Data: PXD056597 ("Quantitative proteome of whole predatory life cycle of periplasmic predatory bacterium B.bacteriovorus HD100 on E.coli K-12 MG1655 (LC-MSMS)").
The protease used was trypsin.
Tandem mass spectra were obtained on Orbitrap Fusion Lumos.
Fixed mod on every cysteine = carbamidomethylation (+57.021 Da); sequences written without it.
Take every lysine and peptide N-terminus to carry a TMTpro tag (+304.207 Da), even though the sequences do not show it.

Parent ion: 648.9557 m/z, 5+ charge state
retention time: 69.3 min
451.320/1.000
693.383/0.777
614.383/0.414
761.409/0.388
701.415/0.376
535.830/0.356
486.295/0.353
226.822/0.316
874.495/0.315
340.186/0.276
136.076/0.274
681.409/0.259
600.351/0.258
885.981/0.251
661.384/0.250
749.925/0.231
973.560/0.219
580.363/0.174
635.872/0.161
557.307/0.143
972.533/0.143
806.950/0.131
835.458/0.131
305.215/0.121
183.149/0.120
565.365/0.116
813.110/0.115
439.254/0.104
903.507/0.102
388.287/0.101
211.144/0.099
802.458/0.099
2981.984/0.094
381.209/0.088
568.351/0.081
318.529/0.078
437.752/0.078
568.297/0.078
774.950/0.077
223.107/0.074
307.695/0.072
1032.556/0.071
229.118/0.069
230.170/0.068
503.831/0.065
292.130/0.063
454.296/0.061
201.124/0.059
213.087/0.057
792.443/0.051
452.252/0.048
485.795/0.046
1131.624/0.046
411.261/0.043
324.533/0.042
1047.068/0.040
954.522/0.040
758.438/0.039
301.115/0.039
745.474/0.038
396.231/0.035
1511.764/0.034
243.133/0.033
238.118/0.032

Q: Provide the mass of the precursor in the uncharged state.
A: 3239.742 Da. Working: subtract the proton mass 1.00728 from the m/z, then multiply by 5.

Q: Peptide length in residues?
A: The peptide has 21 residues.

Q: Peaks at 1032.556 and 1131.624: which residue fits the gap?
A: A gap of 99.068 fits valine (V), residue mass 99.068.

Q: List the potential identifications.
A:
#1 M(+15.99)SKVEADLNGTPIEVETTSYK	very strong

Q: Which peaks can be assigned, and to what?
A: 451.32: y(1) | 693.38: b(7)++ | 614.38: y(2) | 701.42: y(3) | 535.83: b(4)++ | 486.30: b(3)++ | 340.19: internal PIE | 136.08: immonium Y | 600.35: b(5)++ | 885.98: b(11)++ | 749.93: b(8)++ | 635.87: b(6)++ | 557.31: y(7)-H2O++ | 806.95: b(9)++ | 835.46: b(10)++ | 305.22: cleaved tag | 183.15: internal PI-CO | 439.25: internal PIEV | 903.51: y(5) | 211.14: internal PI | 802.46: y(4) | 568.30: internal PIEVE | 307.70: y(2)++ | 1032.56: y(6) | 229.12: internal VE | 201.12: internal VE-CO | 452.25: b(1) | 1131.62: y(7) | 243.13: internal IE

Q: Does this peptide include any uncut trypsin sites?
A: 1 missed: after K3.

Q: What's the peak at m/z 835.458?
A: m/z 835.458 is identified as b(10)++, representing the first 10 residues (MSKVEADLNG), charge 2+.